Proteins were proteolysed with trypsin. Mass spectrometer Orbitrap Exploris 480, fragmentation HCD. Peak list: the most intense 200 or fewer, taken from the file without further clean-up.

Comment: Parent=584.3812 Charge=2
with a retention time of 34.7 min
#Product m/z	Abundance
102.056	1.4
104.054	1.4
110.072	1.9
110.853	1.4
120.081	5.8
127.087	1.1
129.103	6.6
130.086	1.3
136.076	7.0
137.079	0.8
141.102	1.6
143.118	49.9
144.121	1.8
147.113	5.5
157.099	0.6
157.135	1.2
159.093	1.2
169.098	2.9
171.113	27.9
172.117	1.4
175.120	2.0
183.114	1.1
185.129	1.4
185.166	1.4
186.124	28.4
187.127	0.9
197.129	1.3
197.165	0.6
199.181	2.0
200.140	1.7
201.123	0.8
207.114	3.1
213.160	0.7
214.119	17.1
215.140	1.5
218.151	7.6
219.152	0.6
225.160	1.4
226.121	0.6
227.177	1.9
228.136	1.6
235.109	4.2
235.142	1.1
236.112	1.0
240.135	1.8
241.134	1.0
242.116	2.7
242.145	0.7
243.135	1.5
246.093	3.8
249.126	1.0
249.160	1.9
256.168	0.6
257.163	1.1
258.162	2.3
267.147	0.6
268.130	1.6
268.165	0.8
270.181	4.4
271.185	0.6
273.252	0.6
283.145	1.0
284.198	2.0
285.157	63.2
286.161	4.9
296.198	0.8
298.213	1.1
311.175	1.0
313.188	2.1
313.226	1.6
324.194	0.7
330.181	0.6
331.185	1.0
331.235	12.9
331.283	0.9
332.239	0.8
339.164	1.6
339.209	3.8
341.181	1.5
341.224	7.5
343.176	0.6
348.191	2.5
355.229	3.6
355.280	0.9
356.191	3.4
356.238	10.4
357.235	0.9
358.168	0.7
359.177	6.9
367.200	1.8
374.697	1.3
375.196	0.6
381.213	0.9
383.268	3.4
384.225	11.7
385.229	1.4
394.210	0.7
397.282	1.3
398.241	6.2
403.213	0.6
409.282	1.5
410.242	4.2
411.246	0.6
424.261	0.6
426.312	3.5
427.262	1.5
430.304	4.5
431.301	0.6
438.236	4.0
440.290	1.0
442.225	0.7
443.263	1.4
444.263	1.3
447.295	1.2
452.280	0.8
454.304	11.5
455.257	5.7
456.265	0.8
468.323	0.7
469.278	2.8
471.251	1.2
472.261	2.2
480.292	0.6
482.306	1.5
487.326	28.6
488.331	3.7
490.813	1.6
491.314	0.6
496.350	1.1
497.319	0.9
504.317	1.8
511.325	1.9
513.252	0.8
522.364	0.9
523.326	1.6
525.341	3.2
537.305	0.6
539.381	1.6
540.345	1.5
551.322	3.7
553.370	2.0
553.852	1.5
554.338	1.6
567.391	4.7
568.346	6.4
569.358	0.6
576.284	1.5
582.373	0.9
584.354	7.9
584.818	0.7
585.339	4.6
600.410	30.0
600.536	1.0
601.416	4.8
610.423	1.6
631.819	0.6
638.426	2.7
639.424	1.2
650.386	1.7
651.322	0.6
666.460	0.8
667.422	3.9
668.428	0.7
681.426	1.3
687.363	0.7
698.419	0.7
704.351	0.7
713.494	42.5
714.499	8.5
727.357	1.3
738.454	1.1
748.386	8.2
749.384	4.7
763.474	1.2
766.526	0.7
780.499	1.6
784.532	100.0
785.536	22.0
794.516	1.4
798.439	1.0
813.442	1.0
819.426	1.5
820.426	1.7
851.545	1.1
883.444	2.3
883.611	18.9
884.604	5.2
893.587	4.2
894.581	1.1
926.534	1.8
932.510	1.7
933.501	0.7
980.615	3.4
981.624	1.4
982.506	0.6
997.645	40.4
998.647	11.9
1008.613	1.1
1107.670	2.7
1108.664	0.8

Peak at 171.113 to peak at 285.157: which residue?
That is a gap of 114.044, so it matches asparagine (N) (residue mass 114.043).

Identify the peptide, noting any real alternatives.
AVNVALIGVLAK
Confidence: 99%
Alternative assignments: n/a

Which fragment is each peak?
y1-H2O at 129.10, y1-NH3 at 130.09, a2 at 143.12, a2 13C at 144.12, y1 at 147.11, int(GV) at 157.10, int(AL-CO) at 157.14, b2 at 171.11, b2 13C at 172.12, int(AL) at 185.13, int(VL-CO) at 185.17, int(VN-CO) at 186.12, int(VN-CO) 13C at 187.13, int(LI-CO) at 199.18, y2-H2O at 200.14, y2-NH3 at 201.12, int(VL) at 213.16, int(VN) at 214.12, y2 at 218.15, y2 13C at 219.15, int(LI) at 227.18, a3 at 257.16, b3-H2O at 267.15, b3-NH3 at 268.13, int(IGV) at 270.18, int(IGV) 13C at 271.19, int(VAL) at 284.20, b3 at 285.16, b3 13C at 286.16, int(ALI) at 298.21, int(VNV) at 313.19, y3-H2O at 313.23, y3 at 331.24, y3 13C at 332.24, b4-NH3 at 367.20, int(LIGV) at 383.27, b4 at 384.23, b4 13C at 385.23, int(VALI) at 397.28, int(NVAL) at 398.24, y4 at 430.30, b5-NH3 at 438.24, y5 at 487.33, y5 13C at 488.33, y10-NH3^2 at 490.81, y10-NH3^2 13C at 491.31, y11-NH3^2 at 540.35, b6-NH3 at 551.32, b6 at 568.35, y6 at 600.41, y6 13C at 601.42, b7 at 681.43, y7 at 713.49, y7 13C at 714.50, b8 at 738.45, y8 at 784.53, y8 13C at 785.54, y10-NH3 at 980.62, y10-NH3 13C at 981.62, y10 at 997.65, y10 13C at 998.65

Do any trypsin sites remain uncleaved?
Zero missed sites.

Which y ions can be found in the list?
y1, y2, y3, y4, y5, y6, y7, y8 and y10.